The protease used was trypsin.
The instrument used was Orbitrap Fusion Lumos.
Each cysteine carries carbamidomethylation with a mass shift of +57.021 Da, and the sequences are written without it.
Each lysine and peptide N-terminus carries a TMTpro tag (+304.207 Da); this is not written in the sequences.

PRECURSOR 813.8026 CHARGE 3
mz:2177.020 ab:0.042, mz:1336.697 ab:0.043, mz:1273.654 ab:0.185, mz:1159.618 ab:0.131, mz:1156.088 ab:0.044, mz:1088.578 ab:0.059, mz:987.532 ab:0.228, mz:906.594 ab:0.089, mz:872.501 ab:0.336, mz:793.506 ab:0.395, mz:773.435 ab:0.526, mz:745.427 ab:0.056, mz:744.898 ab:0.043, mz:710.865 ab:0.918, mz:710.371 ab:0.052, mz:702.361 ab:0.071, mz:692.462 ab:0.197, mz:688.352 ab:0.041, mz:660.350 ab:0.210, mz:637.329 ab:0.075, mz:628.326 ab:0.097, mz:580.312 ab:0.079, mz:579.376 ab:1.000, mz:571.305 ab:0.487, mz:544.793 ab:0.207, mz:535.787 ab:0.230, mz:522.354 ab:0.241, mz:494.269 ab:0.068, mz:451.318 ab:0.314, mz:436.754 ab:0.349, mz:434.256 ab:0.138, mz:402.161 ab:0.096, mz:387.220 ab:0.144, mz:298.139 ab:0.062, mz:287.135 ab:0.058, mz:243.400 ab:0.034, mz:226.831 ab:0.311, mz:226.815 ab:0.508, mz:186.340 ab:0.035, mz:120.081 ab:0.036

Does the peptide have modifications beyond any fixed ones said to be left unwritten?
No modifications to list.

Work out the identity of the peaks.
451.318 (y1 +K), 522.354 (y2 +A), 579.376 (y3 +G), 692.462 (y4 +L), 793.506 (y5 +T), 906.594 (y6 +I), 434.256 (b1 +E), 660.350 (b3 +PE), 773.435 (b4 +I), 872.501 (b5 +V), 987.532 (b6 +D), 1088.578 (b7 +T), 1159.618 (b8 +A), 1273.654 (b9 +N), 287.135 (internal TAN), 402.161 (internal DTAN), 120.081 (imm(F))

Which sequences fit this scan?
EPEIVDTANFLITLGAK - 99%

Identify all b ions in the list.
b1, b3, b4, b5, b6, b7, b8 and b9.